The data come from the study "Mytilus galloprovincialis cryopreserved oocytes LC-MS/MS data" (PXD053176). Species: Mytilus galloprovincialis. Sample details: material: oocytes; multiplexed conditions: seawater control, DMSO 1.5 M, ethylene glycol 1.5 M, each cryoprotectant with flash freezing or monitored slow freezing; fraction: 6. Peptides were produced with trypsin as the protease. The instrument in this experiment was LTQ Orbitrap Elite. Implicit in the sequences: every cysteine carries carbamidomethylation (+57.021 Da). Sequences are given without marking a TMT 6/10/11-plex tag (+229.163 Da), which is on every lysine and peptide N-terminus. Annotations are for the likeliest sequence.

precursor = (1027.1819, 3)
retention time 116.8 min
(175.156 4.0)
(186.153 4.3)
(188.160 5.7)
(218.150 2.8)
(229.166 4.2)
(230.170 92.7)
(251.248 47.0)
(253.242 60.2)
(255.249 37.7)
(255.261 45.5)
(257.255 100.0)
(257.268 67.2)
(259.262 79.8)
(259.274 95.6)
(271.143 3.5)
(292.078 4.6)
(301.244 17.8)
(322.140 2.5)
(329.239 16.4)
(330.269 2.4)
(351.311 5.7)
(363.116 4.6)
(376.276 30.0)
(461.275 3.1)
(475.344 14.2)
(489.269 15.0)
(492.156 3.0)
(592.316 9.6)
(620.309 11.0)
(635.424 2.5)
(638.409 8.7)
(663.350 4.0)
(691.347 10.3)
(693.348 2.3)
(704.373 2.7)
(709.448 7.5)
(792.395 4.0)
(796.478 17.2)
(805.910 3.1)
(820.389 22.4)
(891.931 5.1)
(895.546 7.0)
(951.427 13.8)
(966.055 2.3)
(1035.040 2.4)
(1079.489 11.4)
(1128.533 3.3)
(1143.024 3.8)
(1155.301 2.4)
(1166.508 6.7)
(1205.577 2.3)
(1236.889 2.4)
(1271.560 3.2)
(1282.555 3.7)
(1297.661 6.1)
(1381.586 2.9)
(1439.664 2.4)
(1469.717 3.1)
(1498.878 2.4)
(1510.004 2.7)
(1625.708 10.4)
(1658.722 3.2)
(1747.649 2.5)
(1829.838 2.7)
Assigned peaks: 376.276 -> y1 +K, 475.344 -> y2 +V, 638.409 -> y3 +Y, 709.448 -> y4 +A, 796.478 -> y5 +S, 895.546 -> y6 +V, 1469.717 -> y12, 329.239 -> b1 +V, 489.269 -> b2 +C, 620.309 -> b3 +M, 691.347 -> b4 +A, 820.389 -> b5 +E, 951.427 -> b6 +M, 1079.489 -> b7 +Q, 805.910 -> b10^2 +SSK, 891.931 -> b12^2 +GD, 301.244 -> a1, 461.275 -> a2, 592.316 -> a3, 663.350 -> a4, 792.395 -> a5, 322.140 -> internal-SAY, 363.116 -> internal-CMA, 492.156 -> internal-CMAE, 230.170 -> tag ion
Candidates, best first:
#1 VCMAEMQSSKGDGCNAVSAYVK (confident, 99%)
Mods: only the fixed ones; Elemental formula: C120[13C]12H218N31[15N]3O41S4; Calculated monoisotopic mass: 3078.5215 Da; Precursor mass error: +0.8 ppm; Explained intensity: 34%; From protein: VWFD domain-containing protein (MGAL_10B075027, A0A8B6DL53); Residues: 1254-1275; Neutral mass: 3078.524 Da; Order not shown by the fragments: S8-K10, G11-D12, G13-A16